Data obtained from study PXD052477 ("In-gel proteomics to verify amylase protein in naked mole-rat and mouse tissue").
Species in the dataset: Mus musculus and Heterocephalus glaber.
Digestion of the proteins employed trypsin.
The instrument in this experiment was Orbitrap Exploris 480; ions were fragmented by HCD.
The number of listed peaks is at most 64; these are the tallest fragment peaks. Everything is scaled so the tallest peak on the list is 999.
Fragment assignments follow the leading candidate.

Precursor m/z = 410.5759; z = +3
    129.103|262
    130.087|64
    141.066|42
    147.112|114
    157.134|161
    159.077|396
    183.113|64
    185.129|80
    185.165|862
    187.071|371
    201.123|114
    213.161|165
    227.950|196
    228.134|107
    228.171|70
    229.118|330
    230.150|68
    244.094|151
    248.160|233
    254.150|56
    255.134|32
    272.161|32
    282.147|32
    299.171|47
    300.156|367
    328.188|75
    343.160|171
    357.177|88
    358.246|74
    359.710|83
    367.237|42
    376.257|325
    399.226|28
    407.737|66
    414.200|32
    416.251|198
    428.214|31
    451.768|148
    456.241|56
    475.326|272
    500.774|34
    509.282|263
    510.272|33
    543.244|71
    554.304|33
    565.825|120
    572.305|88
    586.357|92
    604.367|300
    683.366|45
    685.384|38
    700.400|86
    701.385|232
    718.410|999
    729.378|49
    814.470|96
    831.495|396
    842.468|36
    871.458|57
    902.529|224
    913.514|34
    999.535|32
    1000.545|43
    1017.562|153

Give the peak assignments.
147.112 [y1], 248.160 [y2], 376.257 [y3], 475.326 [y4], 604.367 [y5], 718.410 [y6], 359.710 [y6^2+], 831.495 [y7], 416.251 [y7^2+], 902.529 [y8], 451.768 [y8^2+], 1017.562 [y9], 509.282 [y9^2+], 565.825 [y10^2+], 213.161 [b2], 328.188 [b3], 399.226 [b4], 129.103 [y1-H2O], 130.087 [y1-NH3], 230.150 [y2-H2O], 358.246 [y3-H2O], 586.357 [y5-H2O], 700.400 [y6-H2O], 701.385 [y6-NH3], 814.470 [y7-NH3], 407.737 [y7-NH3^2+], 1000.545 [y9-NH3], 500.774 [y9-NH3^2+], 185.165 [a2], 157.134 [internal AL-CO], 159.077 [internal DA-CO], 185.129 [internal AL], 187.071 [internal DA], 201.123 [internal LD-CO], 228.134 [internal LN], 228.171 [internal VK], 229.118 [internal LD], 244.094 [internal NE], 299.171 [internal ALN], 300.156 [internal LDA], 343.160 [internal NEV], 357.177 [internal LNE], 414.200 [internal DALN], 428.214 [internal ALNE]

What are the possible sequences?
VLDALNEVKTK
Probability: 99%

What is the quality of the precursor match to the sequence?
Calculated m/z: 410.5748; error: +2.6 ppm.

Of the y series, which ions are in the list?
y1, y2, y3, y4, y5, y6, y7, y8, y9 and y10.

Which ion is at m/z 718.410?
Identity of m/z 718.410: y6 - the last 6 residues (NEVKTK), charge 1+.

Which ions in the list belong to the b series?
b2, b3 and b4.